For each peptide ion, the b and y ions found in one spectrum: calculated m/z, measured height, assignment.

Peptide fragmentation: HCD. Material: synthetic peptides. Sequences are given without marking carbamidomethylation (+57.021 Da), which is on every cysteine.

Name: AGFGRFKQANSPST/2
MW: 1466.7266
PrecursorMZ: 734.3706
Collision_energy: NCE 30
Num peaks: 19
207.098 10 y2
304.150 100 y3
391.182 27 y4
482.262 7 b9²⁺
489.257 10 b5
539.283 7 b10²⁺
582.799 23 b11²⁺
596.807 3 y11²⁺
631.325 17 b12²⁺
636.325 7 b6
670.341 7 y12²⁺
674.841 23 b13²⁺
698.852 7 y13²⁺
704.321 3 y7
764.420 20 b7
892.479 20 b8
963.516 13 b9
1077.559 30 b10
1164.591 40 b11

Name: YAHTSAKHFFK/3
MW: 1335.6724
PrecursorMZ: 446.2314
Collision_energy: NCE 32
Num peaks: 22
147.113 91 y1
235.108 31 b2
289.658 100 y4²⁺
294.181 85 y2
353.705 3 y5²⁺
372.167 49 b3
389.224 8 y6²⁺
432.740 21 y7²⁺
441.250 82 y3
448.722 9 b8²⁺
473.214 14 b4
483.264 45 y8²⁺
522.257 15 b9²⁺
551.793 63 y9²⁺
578.309 98 y4
587.312 26 y10²⁺
595.791 5 b10²⁺
631.283 13 b6
706.404 13 y5
777.441 15 y6
864.473 27 y7
965.520 45 y8

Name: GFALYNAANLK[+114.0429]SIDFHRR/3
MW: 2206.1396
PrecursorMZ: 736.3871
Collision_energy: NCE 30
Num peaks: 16
175.119 6 y1
205.097 25 b2
276.134 39 b3
389.218 4 b4
615.347 14 y4
643.360 2 y9²⁺
700.381 6 y10²⁺
730.374 2 y5
735.900 16 y11²⁺
737.362 2 b7
771.418 22 y12²⁺
828.440 64 y13²⁺
909.972 100 y14²⁺
930.490 1 y7
966.514 32 y15²⁺
1002.032 27 y16²⁺

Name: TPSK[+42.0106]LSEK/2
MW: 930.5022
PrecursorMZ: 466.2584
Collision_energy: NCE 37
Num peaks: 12
147.113 31 y1
199.108 18 b2
276.155 10 y2
286.140 3 b3
363.187 42 y3
415.735 90 y7²⁺
456.245 5 b4
476.271 37 y4
646.377 26 y5
656.361 2 b6
733.409 100 y6
830.462 24 y7

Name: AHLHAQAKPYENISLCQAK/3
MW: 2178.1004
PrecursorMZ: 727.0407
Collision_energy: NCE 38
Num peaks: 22
147.113 18 y1
209.103 100 b2
218.150 14 y2
322.187 51 b3
329.675 4 b6²⁺
346.208 6 y3
429.241 2 b8²⁺
459.246 12 b4
506.239 26 y4
530.283 12 b5
619.323 13 y5
658.342 19 b6
680.841 3 b12²⁺
706.355 40 y6
729.379 20 b7
819.439 9 y7
857.474 3 b8
929.467 3 y16²⁺
933.482 13 y8
1062.525 10 y9
1225.588 6 y10
1322.641 15 y11